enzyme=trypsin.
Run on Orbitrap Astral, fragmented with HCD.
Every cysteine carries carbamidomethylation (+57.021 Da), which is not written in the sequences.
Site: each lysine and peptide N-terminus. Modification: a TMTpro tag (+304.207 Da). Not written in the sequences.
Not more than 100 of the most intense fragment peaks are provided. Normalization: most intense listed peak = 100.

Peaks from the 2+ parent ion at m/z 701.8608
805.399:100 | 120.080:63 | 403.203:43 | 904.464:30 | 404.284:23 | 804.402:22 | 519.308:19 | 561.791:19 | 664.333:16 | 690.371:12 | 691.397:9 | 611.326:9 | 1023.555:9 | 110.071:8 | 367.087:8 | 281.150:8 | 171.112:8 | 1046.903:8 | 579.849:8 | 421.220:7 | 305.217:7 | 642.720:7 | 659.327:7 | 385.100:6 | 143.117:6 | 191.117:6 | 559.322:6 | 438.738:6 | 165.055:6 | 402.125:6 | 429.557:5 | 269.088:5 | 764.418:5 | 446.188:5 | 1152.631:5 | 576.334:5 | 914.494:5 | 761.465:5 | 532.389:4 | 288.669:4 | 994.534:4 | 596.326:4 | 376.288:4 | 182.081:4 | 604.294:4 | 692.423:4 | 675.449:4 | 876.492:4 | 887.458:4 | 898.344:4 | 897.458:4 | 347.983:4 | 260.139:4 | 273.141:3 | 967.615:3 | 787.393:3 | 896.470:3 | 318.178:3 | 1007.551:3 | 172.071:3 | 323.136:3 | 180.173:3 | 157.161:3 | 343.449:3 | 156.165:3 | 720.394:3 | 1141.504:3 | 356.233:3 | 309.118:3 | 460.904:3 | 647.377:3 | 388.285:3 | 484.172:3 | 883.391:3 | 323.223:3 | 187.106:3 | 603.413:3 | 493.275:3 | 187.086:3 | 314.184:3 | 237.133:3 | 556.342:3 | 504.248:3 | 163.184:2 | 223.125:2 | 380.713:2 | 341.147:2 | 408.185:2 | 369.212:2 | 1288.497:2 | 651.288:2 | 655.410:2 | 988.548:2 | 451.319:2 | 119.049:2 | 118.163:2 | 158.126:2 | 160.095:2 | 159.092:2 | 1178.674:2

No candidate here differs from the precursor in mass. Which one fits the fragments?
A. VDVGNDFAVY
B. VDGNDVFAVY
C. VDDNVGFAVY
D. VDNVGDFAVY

B, i.e. VDGNDVFAVY. Matches (b and y ions) = 5 for A, 8 for B, 5 for C and 5 for D.

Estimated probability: 0.99
Peak labels:
mz,ion
120.080,F immonium
182.081,y1
281.150,y2
318.178,internal-VFA
376.288,a1
402.125,internal-DGND
404.284,b1
519.308,b2
576.334,b3
690.371,b4
787.393,b5-H2O
805.399,b5
887.458,b6-NH3
904.464,b6